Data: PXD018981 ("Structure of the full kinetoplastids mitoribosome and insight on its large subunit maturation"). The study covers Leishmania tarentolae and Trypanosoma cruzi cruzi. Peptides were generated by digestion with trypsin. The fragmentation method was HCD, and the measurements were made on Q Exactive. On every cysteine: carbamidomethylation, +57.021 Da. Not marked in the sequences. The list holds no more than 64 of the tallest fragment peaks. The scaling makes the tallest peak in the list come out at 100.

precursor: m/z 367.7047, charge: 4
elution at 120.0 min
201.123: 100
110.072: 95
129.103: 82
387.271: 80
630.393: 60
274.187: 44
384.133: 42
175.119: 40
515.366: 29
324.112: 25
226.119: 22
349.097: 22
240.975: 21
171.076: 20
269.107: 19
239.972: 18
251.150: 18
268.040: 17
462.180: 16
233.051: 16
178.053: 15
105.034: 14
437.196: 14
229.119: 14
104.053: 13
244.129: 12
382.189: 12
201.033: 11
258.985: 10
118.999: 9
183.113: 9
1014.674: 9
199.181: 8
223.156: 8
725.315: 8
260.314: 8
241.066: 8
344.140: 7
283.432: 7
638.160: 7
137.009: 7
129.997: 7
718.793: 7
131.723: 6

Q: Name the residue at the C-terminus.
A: R, that is, arginine.

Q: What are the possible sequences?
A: DMHLLDIDKLVR - 85%; or DMHILDIDKLVR - 10%
Mass alone cannot separate the I and L versions.

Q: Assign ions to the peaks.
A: 175.12 y1 | 274.19 y2 | 387.27 y3 | 515.37 y4 | 630.39 y5 | 384.13 b3 | 201.12 internal-LD-CO | 223.16 internal-HL-CO | 229.12 internal-LD | 244.13 internal-DK | 251.15 internal-HL | 269.11 internal-MH | 382.19 internal-MHL | 104.05 imm. M | 110.07 imm. H

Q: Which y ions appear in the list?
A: y1, y2, y3, y4 and y5.

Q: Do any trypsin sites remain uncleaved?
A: Missed cleavages: 1; C-terminal to K9.

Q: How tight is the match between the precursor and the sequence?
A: Since the calculated m/z is 367.7052, the error works out to -1.3 ppm.

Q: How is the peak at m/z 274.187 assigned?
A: At m/z 274.187 the ion is y2, which denotes the last 2 residues (VR), charge 1+.